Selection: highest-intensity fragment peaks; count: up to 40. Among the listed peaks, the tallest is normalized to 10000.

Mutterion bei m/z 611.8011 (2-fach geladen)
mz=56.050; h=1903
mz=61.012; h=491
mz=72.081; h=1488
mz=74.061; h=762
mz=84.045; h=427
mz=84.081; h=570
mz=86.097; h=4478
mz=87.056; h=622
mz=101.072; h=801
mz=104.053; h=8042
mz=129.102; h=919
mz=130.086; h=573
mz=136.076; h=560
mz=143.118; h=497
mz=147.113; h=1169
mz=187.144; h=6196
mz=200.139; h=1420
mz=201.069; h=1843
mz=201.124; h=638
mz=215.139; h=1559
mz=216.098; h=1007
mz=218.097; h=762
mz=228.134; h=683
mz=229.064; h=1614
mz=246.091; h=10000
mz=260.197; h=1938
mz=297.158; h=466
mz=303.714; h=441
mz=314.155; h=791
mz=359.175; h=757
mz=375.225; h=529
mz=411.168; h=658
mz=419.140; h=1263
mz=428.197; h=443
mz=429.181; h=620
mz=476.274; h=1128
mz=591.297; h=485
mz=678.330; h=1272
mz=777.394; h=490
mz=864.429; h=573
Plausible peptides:
#1 MNISVSDTDIK (high)
Mods: none
Intensity explained: 71%
Bond coverage: 9 of 10
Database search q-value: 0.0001
Precursor neutral mass: 1221.588 Da
Peak assignments: b_2 at 246.09 | immonium M at 104.05 | immonium L/I at 86.10 | y_2 at 260.20 | b_2-17 at 229.06 | immonium V at 72.08 | internal NI-28 at 200.14 | y_6 at 678.33 | internal SDTD at 419.14 | y_1 at 147.11 | y_4 at 476.27 | y_1-18 at 129.10 | immonium T at 74.06 | a_2 at 218.10 | b_3 at 359.18 | internal NI at 228.13 | internal IS at 201.12 | immonium N at 87.06 | b_4-17 at 429.18 | y_8 at 864.43 | y_1-17 at 130.09 | immonium K-17 at 84.08 | y_3 at 375.23 | y_7 at 777.39 | y_5 at 591.30 | b_4-18 at 428.20

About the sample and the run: The origin of the sample is Fructobacillus tropaeoli. Sample details: strain: CRL 2034; material: cell-free extract; medium: MRSf; time: 24 h growth; extract: size-exclusion chromatography selenium peak fraction, trypsin digest. The peptides come from proteins digested with trypsin. Instrument: Q Exactive HF (fragmentation by HCD).